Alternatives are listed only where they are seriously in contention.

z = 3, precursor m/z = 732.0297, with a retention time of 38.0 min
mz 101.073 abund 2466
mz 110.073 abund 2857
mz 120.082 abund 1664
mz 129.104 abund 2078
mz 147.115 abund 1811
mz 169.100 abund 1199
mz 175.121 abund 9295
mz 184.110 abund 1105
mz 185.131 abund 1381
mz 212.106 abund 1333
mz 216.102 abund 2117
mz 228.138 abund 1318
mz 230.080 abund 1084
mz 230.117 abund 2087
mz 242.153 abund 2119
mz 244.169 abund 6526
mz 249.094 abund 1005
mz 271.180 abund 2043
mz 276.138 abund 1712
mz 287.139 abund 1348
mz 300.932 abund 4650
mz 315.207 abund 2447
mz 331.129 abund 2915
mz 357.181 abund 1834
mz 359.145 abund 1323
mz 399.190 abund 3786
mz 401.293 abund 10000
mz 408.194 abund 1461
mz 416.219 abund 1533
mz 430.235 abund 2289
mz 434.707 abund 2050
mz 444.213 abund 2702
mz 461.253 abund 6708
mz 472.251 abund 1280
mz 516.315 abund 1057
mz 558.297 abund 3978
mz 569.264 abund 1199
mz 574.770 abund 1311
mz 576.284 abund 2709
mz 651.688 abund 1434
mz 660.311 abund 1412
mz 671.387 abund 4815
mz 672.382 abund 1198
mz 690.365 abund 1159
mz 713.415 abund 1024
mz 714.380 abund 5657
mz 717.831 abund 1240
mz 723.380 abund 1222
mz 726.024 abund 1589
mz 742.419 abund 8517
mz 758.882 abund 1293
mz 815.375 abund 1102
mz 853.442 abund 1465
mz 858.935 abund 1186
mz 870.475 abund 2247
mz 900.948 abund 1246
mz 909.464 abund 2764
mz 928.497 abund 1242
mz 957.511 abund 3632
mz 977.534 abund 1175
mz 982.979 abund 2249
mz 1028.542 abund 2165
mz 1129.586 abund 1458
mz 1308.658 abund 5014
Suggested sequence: unknown

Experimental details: Recorded for this sample: material: bacterial cells; medium: meat simulation medium; time: exponential growth phase. Cleavage enzyme: trypsin. The instrument was Q Exactive HF-X, and the fragmentation method was HCD.